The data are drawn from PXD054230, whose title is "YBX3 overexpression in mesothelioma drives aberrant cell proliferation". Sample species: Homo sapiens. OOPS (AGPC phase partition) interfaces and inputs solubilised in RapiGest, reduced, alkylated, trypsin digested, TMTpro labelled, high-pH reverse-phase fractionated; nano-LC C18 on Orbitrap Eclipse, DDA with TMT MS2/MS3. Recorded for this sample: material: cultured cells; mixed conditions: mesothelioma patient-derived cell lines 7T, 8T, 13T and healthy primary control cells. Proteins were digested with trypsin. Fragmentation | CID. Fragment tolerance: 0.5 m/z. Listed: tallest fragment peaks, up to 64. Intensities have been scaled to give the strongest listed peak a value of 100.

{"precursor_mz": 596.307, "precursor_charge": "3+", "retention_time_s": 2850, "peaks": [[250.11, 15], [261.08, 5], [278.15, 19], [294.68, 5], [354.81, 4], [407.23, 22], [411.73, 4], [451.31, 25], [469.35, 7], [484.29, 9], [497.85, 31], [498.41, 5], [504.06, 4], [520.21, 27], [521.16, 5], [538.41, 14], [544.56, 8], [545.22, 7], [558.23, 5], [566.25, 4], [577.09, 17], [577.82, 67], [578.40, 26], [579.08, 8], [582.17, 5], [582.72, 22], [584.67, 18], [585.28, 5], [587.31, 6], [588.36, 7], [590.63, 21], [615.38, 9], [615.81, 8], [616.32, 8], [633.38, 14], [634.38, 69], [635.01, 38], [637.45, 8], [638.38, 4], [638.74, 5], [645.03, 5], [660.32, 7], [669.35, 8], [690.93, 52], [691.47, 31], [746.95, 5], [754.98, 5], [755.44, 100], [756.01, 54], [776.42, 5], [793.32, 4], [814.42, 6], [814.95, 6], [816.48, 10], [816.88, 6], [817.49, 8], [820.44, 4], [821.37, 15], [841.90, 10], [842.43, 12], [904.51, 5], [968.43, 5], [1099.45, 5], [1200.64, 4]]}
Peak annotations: 451.31 y1 +K(tmtpro); 354.81 y3++ +TR; 469.35 y5++ +DN; 497.85 y6++ +G; 577.82 y7++ +C(cam); 634.38 y8++ +L; 690.93 y9++ +L; 755.44 y10++ +E; 278.15 b2 +NY; 407.23 b3 +E; 520.21 b4 +L; 633.38 b5 +L; 793.32 b6 +C(cam); 261.08 b2-NH3; 615.38 b5-H2O; 250.11 a2; 521.16 b4 M+1
ID: NYELLC(cam)GDNTRK(tmtpro)
Probability: 0.99
Bond coverage: 8 of 11; Protein match: Serotransferrin (TF, Q29443); Species: Bos taurus; Precursor neutral mass: 1785.899 Da